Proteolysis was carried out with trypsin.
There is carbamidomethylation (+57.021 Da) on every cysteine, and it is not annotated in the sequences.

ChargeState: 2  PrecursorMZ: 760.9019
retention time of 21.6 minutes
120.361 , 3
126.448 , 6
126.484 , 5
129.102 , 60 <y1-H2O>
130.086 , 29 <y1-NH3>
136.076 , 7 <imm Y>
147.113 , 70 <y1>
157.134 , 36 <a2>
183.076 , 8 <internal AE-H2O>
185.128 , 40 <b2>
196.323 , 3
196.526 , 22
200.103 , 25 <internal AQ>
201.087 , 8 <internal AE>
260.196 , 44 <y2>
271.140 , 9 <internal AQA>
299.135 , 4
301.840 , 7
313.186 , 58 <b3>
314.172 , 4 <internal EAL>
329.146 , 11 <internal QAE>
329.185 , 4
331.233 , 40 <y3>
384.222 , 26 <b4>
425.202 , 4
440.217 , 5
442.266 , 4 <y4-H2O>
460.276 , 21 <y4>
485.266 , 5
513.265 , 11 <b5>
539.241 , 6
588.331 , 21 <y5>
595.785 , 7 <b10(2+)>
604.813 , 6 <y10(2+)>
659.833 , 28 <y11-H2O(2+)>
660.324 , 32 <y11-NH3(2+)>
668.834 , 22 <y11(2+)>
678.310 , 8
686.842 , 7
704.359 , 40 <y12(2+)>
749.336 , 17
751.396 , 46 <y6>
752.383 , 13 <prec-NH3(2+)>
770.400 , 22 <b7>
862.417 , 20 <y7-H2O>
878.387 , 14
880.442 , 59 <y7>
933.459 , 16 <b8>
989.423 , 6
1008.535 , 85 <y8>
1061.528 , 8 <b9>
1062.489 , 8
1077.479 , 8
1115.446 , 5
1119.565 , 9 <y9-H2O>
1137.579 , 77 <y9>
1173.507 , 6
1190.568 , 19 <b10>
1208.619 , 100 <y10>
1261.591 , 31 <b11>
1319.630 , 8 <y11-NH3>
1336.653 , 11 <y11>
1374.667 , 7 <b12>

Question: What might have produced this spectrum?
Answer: LAQAEKEYQEALK (confidence 0.99)

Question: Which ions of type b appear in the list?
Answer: b2, b3, b4, b5, b7, b8, b9, b10, b11 and b12.